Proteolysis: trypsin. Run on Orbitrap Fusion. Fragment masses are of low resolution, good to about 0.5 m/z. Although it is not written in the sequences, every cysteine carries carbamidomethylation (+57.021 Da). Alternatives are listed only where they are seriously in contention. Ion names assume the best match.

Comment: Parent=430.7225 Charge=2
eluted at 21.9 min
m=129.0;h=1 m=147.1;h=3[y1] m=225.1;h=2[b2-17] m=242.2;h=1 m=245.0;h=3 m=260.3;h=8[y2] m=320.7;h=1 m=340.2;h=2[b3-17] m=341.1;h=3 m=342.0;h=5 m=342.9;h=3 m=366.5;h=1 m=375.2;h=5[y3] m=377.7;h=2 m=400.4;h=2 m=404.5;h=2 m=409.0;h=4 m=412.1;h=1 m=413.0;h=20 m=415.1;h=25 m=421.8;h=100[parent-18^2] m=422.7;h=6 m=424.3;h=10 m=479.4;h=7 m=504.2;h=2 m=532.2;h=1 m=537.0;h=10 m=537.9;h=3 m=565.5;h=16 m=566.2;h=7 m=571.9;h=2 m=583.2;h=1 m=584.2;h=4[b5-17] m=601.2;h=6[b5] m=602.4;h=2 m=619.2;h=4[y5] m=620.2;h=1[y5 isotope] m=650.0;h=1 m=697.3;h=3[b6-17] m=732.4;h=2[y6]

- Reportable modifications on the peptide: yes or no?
  Negative.

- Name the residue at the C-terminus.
  Lysine (K).

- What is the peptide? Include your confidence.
  QLDEDIK
Confidence: very strong
Not ruled out: none close

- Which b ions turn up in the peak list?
  b5.

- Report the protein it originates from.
  Septum formation initiator family protein (B2M23_07510, A0AAC9W2U6), residues 64 to 70 (shared; other genes: 1).

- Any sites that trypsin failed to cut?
  Zero.

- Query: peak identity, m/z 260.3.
  Ion: y2. m/z: 260.3. Corresponds to the last 2 residues (IK), charge 1+.